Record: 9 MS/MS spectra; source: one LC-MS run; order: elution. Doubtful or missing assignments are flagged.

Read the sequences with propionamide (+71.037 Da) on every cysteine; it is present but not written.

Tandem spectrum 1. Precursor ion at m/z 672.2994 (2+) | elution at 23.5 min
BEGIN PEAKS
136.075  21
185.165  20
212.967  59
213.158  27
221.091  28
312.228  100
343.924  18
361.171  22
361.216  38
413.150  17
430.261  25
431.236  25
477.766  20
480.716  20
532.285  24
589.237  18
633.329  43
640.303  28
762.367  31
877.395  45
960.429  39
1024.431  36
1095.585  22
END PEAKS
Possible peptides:
1. YGVM(ox)DETTAQGR: high, 99%
Modified residues: oxidation on M4
Share of listed intensity explained: 40%
Fragment matches:
BEGIN PEAKS
136.075  21 = imm Y
185.165  20 = ?
212.967  59 = ?
213.158  27 = ?
221.091  28 = b2
312.228  100 = ?
343.924  18 = ?
361.171  22 = ?
361.216  38 = ?
413.150  17 = ?
430.261  25 = ?
431.236  25 = y4
477.766  20 = ?
480.716  20 = ?
532.285  24 = y5
589.237  18 = ?
633.329  43 = y6
640.303  28 = ?
762.367  31 = y7
877.395  45 = y8
960.429  39 = y9-CH4SO
1024.431  36 = y9
1095.585  22 = ?
END PEAKS

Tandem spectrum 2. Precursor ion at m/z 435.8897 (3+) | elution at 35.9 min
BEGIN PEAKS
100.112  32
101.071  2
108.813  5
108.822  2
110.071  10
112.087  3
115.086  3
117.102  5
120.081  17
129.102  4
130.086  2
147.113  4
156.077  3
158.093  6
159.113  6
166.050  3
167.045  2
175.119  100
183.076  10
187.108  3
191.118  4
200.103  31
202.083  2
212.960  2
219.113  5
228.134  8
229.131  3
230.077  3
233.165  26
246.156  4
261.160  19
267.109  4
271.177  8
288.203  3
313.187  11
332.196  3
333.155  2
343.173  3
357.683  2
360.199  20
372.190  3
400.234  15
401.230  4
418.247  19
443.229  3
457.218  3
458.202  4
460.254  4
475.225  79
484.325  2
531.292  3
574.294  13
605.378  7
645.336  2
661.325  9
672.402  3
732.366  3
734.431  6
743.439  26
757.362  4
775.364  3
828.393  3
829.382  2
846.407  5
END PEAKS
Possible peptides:
1. AQIFANSVDNAR: high, 99%
Modified residues: none
Share of listed intensity explained: 70%
Fragment matches:
BEGIN PEAKS
100.112  32 = ?
101.071  2 = imm Q
108.813  5 = ?
108.822  2 = ?
110.071  10 = ?
112.087  3 = imm R-NH3
115.086  3 = ?
117.102  5 = ?
120.081  17 = imm F
129.102  4 = ?
130.086  2 = ?
147.113  4 = ?
156.077  3 = ?
158.093  6 = y1-NH3
159.113  6 = SV-CO internal
166.050  3 = ?
167.045  2 = ?
175.119  100 = y1
183.076  10 = b2-NH3
187.108  3 = SV internal
191.118  4 = FA-CO internal
200.103  31 = b2
202.083  2 = NS internal
212.960  2 = ?
219.113  5 = FA internal
228.134  8 = ?
229.131  3 = y2-NH3
230.077  3 = DN internal
233.165  26 = IF-CO internal
246.156  4 = y2
261.160  19 = IF internal
267.109  4 = ?
271.177  8 = ?
288.203  3 = ?
313.187  11 = b3
332.196  3 = IFA internal
333.155  2 = FAN internal
343.173  3 = y3-NH3
357.683  2 = ?
360.199  20 = y3
372.190  3 = ANSV internal
400.234  15 = ?
401.230  4 = ?
418.247  19 = ?
443.229  3 = b4-NH3
457.218  3 = y4-H2O
458.202  4 = y4-NH3
460.254  4 = b4
475.225  79 = y4
484.325  2 = ?
531.292  3 = b5
574.294  13 = y5
605.378  7 = ?
645.336  2 = b6
661.325  9 = y6
672.402  3 = ?
732.366  3 = b7
734.431  6 = ?
743.439  26 = ?
757.362  4 = y7-H2O
775.364  3 = y7
828.393  3 = y8-H2O
829.382  2 = y8-NH3
846.407  5 = y8
END PEAKS

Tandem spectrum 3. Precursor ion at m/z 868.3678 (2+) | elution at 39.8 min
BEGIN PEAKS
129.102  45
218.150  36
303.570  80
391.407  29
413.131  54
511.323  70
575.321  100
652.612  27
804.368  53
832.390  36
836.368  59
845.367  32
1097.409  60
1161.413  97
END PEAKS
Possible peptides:
1. (pyro)-QGDEVSM(ox)HYDPM(ox)IAK: low, 60%
Fragment matches:
BEGIN PEAKS
129.102  45 = y1-H2O
218.150  36 = y2
303.570  80 = ?
391.407  29 = ?
413.131  54 = b4
511.323  70 = y5-CH4SO
575.321  100 = y5
652.612  27 = ?
804.368  53 = ?
832.390  36 = ?
836.368  59 = p-CH4SO++
845.367  32 = ?
1097.409  60 = ?
1161.413  97 = b10
END PEAKS

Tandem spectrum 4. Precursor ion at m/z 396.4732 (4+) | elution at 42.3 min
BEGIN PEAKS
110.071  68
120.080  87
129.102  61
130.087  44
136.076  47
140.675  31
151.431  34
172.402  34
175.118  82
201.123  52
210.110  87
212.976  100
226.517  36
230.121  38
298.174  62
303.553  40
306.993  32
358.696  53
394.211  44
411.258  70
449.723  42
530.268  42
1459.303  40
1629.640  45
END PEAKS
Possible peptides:
1. SPILLGSQAHQIYR: fairly high, 90%
Modified residues: none
Share of listed intensity explained: 40%
Fragment matches:
BEGIN PEAKS
110.071  68 = imm H
120.080  87 = ?
129.102  61 = ?
130.087  44 = ?
136.076  47 = imm Y
140.675  31 = ?
151.431  34 = ?
172.402  34 = ?
175.118  82 = y1
201.123  52 = ?
210.110  87 = ?
212.976  100 = ?
226.517  36 = ?
230.121  38 = ?
298.174  62 = b3
303.553  40 = ?
306.993  32 = ?
358.696  53 = y5++
394.211  44 = y6++
411.258  70 = b4
449.723  42 = y7-NH3++
530.268  42 = y9++
1459.303  40 = ?
1629.640  45 = ?
END PEAKS

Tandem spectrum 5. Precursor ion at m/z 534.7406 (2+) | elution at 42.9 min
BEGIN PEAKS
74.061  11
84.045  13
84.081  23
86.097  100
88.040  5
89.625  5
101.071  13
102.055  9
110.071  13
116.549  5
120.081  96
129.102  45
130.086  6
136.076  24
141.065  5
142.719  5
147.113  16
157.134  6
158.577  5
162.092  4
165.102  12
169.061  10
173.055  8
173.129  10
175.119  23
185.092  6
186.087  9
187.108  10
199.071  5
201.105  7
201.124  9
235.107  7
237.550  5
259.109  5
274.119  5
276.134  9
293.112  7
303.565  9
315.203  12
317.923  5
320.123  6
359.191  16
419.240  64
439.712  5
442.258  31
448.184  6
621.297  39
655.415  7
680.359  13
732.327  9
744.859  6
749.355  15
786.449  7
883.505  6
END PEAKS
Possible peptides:
1. GDFQSDPFR: high, 99%
Modified residues: none
Share of listed intensity explained: 37%
Fragment matches:
BEGIN PEAKS
74.061  11 = ?
84.045  13 = imm Q-NH3
84.081  23 = ?
86.097  100 = ?
88.040  5 = imm D
89.625  5 = ?
101.071  13 = imm Q
102.055  9 = ?
110.071  13 = ?
116.549  5 = ?
120.081  96 = imm F
129.102  45 = ?
130.086  6 = ?
136.076  24 = ?
141.065  5 = ?
142.719  5 = ?
147.113  16 = ?
157.134  6 = ?
158.577  5 = ?
162.092  4 = ?
165.102  12 = ?
169.061  10 = ?
173.055  8 = b2
173.129  10 = ?
175.119  23 = y1
185.092  6 = ?
186.087  9 = ?
187.108  10 = ?
199.071  5 = ?
201.105  7 = ?
201.124  9 = ?
235.107  7 = ?
237.550  5 = ?
259.109  5 = ?
274.119  5 = ?
276.134  9 = ?
293.112  7 = ?
303.565  9 = ?
315.203  12 = ?
317.923  5 = ?
320.123  6 = b3
359.191  16 = ?
419.240  64 = y3
439.712  5 = y7-H2O++
442.258  31 = ?
448.184  6 = b4
621.297  39 = y5
655.415  7 = ?
680.359  13 = ?
732.327  9 = y6-NH3
744.859  6 = ?
749.355  15 = y6
786.449  7 = ?
883.505  6 = ?
END PEAKS

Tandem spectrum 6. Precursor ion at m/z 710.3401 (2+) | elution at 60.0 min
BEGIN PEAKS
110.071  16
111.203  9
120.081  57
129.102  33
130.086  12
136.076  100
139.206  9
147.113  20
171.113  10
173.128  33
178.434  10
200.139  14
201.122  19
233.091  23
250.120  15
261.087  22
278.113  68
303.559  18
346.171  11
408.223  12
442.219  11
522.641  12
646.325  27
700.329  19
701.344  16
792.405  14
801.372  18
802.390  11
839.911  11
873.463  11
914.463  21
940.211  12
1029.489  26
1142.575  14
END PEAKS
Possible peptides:
1. YNLDLTYENFK: high, 99%
Modified residues: none
Share of listed intensity explained: 62%
Fragment matches:
BEGIN PEAKS
110.071  16 = ?
111.203  9 = ?
120.081  57 = imm F
129.102  33 = y1-H2O
130.086  12 = y1-NH3
136.076  100 = imm Y
139.206  9 = ?
147.113  20 = y1
171.113  10 = ?
173.128  33 = ?
178.434  10 = ?
200.139  14 = ?
201.122  19 = ?
233.091  23 = ?
250.120  15 = a2
261.087  22 = b2-NH3
278.113  68 = b2
303.559  18 = ?
346.171  11 = ?
408.223  12 = y3
442.219  11 = ?
522.641  12 = ?
646.325  27 = ?
700.329  19 = y5
701.344  16 = p-H2O++
792.405  14 = ?
801.372  18 = y6
802.390  11 = ?
839.911  11 = ?
873.463  11 = ?
914.463  21 = y7
940.211  12 = ?
1029.489  26 = y8
1142.575  14 = y9
END PEAKS

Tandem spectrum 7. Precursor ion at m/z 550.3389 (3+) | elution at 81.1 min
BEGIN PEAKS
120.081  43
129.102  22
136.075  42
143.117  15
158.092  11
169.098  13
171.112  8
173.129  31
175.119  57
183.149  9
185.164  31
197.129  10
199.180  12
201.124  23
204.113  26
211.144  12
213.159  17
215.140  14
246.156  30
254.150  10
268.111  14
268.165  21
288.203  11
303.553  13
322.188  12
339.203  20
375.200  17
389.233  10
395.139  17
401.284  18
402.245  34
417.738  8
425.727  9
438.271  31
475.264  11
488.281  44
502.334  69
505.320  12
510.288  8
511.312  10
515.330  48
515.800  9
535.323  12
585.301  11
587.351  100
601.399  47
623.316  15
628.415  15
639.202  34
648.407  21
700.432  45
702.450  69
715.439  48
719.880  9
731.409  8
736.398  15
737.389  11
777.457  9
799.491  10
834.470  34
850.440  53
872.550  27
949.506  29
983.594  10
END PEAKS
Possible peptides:
1. VPAVAPLEGLTVTLLR: high, 99%
Modified residues: none
Share of listed intensity explained: 32%
Fragment matches:
BEGIN PEAKS
120.081  43 = ?
129.102  22 = ?
136.075  42 = ?
143.117  15 = ?
158.092  11 = y1-NH3
169.098  13 = ?
171.112  8 = ?
173.129  31 = ?
175.119  57 = y1
183.149  9 = ?
185.164  31 = ?
197.129  10 = b2
199.180  12 = ?
201.124  23 = ?
204.113  26 = ?
211.144  12 = ?
213.159  17 = ?
215.140  14 = ?
246.156  30 = ?
254.150  10 = ?
268.111  14 = ?
268.165  21 = b3
288.203  11 = y2
303.553  13 = ?
322.188  12 = ?
339.203  20 = PAVA internal
375.200  17 = ?
389.233  10 = ?
395.139  17 = ?
401.284  18 = y3
402.245  34 = ?
417.738  8 = ?
425.727  9 = ?
438.271  31 = b5
475.264  11 = ?
488.281  44 = ?
502.334  69 = y4
505.320  12 = ?
510.288  8 = PLEGL internal
511.312  10 = ?
515.330  48 = ?
515.800  9 = ?
535.323  12 = b6
585.301  11 = ?
587.351  100 = ?
601.399  47 = y5
623.316  15 = ?
628.415  15 = ?
639.202  34 = ?
648.407  21 = b7
700.432  45 = ?
702.450  69 = y6
715.439  48 = ?
719.880  9 = ?
731.409  8 = ?
736.398  15 = ?
737.389  11 = ?
777.457  9 = b8
799.491  10 = ?
834.470  34 = b9
850.440  53 = ?
872.550  27 = y8
949.506  29 = ?
983.594  10 = y9-H2O
END PEAKS
Likely also present: LLHDSGLNVIVLEAR, 3+, precursor 550.32. Ions: 246.16 = y2, 375.20 = y3, 488.28 = y4, 587.35 = y5, 623.32 = b6, 700.43 = y6, 736.40 = b7, 850.44 = b8, 949.51 = b9

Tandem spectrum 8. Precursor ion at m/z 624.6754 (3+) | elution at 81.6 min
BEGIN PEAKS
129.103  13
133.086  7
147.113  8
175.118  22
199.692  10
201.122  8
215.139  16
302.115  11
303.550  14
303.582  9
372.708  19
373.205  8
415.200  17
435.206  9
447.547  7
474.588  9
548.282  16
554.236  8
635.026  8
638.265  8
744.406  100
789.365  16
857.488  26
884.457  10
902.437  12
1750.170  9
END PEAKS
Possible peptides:
1. ITM(ox)AAPGMILLPVLMER: medium, 65%
2. ITMAAPGM(ox)ILLPVLMER: very low, 30%
Fragment matches, taking the likeliest candidate:
BEGIN PEAKS
129.103  13 = ?
133.086  7 = ?
147.113  8 = ?
175.118  22 = y1
199.692  10 = ?
201.122  8 = ?
215.139  16 = b2
302.115  11 = ?
303.550  14 = ?
303.582  9 = ?
372.708  19 = y6++
373.205  8 = ?
415.200  17 = b4-H2O
435.206  9 = y3
447.547  7 = ?
474.588  9 = ?
548.282  16 = y4
554.236  8 = ?
635.026  8 = ?
638.265  8 = ?
744.406  100 = y6
789.365  16 = b8
857.488  26 = y7
884.457  10 = ?
902.437  12 = b9
1750.170  9 = ?
END PEAKS

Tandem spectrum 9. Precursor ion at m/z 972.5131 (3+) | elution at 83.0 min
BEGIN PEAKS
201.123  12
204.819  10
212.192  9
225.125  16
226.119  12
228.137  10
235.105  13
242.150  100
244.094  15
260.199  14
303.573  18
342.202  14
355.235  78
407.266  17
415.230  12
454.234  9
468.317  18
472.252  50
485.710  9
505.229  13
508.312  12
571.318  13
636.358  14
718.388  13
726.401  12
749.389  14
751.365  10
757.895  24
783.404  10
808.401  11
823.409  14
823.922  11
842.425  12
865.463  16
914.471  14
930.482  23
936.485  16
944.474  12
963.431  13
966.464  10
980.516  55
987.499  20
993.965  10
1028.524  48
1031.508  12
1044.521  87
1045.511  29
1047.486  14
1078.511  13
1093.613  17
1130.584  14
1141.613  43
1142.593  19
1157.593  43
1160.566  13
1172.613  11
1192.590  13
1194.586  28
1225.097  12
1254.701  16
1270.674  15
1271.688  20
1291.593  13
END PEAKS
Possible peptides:
1. IQLISNM(ox)LDKVNEMIIGGGM(ox)AFTFLK: fairly high, 85%
2. IQLISNMLDKVNEM(ox)IIGGGM(ox)AFTFLK: very low, 5%
Modified residues: oxidation on M7 and oxidation on M20
Share of listed intensity explained: 51%
Fragment matches, taking the likeliest candidate:
BEGIN PEAKS
201.123  12 = IS internal
204.819  10 = ?
212.192  9 = ?
225.125  16 = b2-NH3
226.119  12 = ?
228.137  10 = ?
235.105  13 = ?
242.150  100 = b2
244.094  15 = NE internal
260.199  14 = y2
303.573  18 = ?
342.202  14 = ?
355.235  78 = b3
407.266  17 = y3
415.230  12 = ?
454.234  9 = ?
468.317  18 = b4
472.252  50 = ?
485.710  9 = ?
505.229  13 = ?
508.312  12 = y4
571.318  13 = ?
636.358  14 = b11++
718.388  13 = ?
726.401  12 = ?
749.389  14 = b13-NH3++
751.365  10 = ?
757.895  24 = b13++
783.404  10 = ?
808.401  11 = ?
823.409  14 = b14++
823.922  11 = ?
842.425  12 = ?
865.463  16 = ?
914.471  14 = ?
930.482  23 = y8
936.485  16 = b16++
944.474  12 = ?
963.431  13 = ?
966.464  10 = ?
980.516  55 = y10-CH4SO
987.499  20 = y9
993.965  10 = ?
1028.524  48 = ?
1031.508  12 = ?
1044.521  87 = b9
1045.511  29 = ?
1047.486  14 = ?
1078.511  13 = ?
1093.613  17 = ?
1130.584  14 = ?
1141.613  43 = ?
1142.593  19 = ?
1157.593  43 = y11
1160.566  13 = ?
1172.613  11 = b10
1192.590  13 = ?
1194.586  28 = ?
1225.097  12 = ?
1254.701  16 = b11-NH3
1270.674  15 = y12
1271.688  20 = b11
1291.593  13 = ?
END PEAKS

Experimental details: The biological material was derived from Bos taurus. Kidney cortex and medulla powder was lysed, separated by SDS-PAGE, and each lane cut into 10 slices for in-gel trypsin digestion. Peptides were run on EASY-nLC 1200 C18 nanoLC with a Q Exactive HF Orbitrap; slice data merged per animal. Experimental condition: strain: German Holstein; material: kidney cortex and medulla; medium: total mixed ration, 15% crude protein. The digestion used trypsin. Mass spectrometer used: Q Exactive HF.